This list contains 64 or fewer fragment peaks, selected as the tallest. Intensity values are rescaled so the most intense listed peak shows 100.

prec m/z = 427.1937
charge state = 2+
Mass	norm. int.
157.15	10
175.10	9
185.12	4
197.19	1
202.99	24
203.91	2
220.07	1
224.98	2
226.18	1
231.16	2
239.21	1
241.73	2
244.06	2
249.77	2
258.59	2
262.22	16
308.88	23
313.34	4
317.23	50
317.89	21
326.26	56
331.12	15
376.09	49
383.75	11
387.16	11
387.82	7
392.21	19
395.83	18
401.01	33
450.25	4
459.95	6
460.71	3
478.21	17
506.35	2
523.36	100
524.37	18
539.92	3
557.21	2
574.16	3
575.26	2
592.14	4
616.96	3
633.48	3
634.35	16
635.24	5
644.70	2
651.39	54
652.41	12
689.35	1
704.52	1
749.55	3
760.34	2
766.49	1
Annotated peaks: {"262.22": "y2+ +SR", "376.09": "y3+ +N", "523.36": "y4+ +F", "651.39": "y5+ +Q", "326.26": "y5++", "383.75": "y6++ +D", "202.99": "b2+ +SD", "331.12": "b3+ +Q", "478.21": "b4+ +F", "592.14": "b5+ +N", "157.15": "y1-H2O+", "633.48": "y5-H2O+", "634.35": "y5-NH3+", "317.23": "y5-H2O++", "185.12": "b2-H2O+", "574.16": "b5-H2O+", "450.25": "a4+", "175.10": "y1+ or a2+", "524.37": "y4+ iso1", "635.24": "y5-NH3+ iso1", "652.41": "y5+ iso1"}
Match: SDQFNSR (confidence 99%)
Modified residues: none | Molecular formula: C34H52N12O14 | Calculated mass: 852.3726 Da | Share of listed intensity explained: 72% | Protein's organism: Bacillus subtilis | Precursor neutral mass: 852.373 Da | Order taken from the database: S6-R7

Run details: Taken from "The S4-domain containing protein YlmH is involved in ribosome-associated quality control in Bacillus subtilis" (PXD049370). The sample under study is from Bacillus subtilis subsp. subtilis str. 168. Recorded for this sample: strain: 168; material: cells; medium: LB; extract: anti-FLAG affinity pull-down, in-gel tryptic digest. Protease for the digest: trypsin. Measured on Q Exactive Plus. MS2 resolution: low (0.5 m/z tolerance).